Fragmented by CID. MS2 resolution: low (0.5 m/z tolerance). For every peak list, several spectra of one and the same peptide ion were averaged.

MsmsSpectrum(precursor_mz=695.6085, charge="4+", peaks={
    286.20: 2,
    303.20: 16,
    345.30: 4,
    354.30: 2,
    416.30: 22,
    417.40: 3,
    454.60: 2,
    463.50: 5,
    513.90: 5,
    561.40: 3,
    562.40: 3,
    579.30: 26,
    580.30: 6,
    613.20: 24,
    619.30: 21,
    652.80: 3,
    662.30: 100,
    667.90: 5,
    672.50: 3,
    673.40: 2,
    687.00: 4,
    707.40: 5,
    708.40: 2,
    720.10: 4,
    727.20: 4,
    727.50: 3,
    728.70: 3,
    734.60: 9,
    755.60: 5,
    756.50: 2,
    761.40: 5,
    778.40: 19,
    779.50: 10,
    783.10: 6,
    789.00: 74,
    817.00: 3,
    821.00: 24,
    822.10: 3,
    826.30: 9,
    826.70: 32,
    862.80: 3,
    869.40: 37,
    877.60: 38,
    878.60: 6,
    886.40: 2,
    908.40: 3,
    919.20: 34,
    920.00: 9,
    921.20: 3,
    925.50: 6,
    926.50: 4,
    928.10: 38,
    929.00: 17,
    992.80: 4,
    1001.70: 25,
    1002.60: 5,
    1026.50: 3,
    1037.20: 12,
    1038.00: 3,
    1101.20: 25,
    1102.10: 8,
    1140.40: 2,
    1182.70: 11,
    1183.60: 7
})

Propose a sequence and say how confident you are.
* YNDLKEETFKAVAMITFAQYLQR (0.99)

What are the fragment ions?
mz,ion
286.20,y2-17
303.20,y2
416.30,y3
417.40,y3 isotope
579.30,y4
580.30,y4 isotope
619.30,b16^3+
707.40,y5
708.40,y5 isotope
720.10,b12^2+
734.60,b19^3+
755.60,b13^2+
761.40,y6-17
778.40,y6
779.50,y6 isotope
789.00,b20^3+
826.70,b21^3+
869.40,b22^3+
877.60,b15^2+
919.20,b16-18^2+
925.50,y7
926.50,y7 isotope
928.10,b16^2+
1001.70,b17^2+
1026.50,y8
1037.20,b18^2+
1101.20,b19^2+
1140.40,b9
1182.70,b20^2+

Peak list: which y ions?
y2, y3, y4, y5, y6, y7 and y8.